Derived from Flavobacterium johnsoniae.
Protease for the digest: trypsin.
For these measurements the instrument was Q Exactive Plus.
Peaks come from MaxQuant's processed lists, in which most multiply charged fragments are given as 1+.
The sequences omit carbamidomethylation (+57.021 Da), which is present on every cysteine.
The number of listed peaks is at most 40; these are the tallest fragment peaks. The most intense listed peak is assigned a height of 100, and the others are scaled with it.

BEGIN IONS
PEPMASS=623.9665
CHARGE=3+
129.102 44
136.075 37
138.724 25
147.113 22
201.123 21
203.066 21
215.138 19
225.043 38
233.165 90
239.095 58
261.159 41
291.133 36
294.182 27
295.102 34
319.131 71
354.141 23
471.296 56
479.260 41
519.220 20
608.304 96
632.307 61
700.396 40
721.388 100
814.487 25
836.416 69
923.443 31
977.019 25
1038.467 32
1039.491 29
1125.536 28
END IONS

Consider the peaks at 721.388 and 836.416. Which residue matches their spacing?
A residue mass of 115.027, that of aspartate (D), matches the observed gap of 115.028.

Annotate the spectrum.
147.11 is y1, 294.18 is y2, 479.26 is y4, 608.30 is y5, 721.39 is y6, 836.42 is y7, 923.44 is y8, 1038.47 is y9, 261.16 is b2, 632.31 is b5, 129.10 is y1-H2O, 233.17 is a2, 201.12 is internal LS, 203.07 is internal SD

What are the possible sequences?
1. FIQENLSDSDIENAFK (secure)

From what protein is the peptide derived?
Calcineurin-like phosphoesterase (SAMN05444388_102505, A0A1M5JGP1), residues 712 to 727.

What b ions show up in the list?
b2 and b5.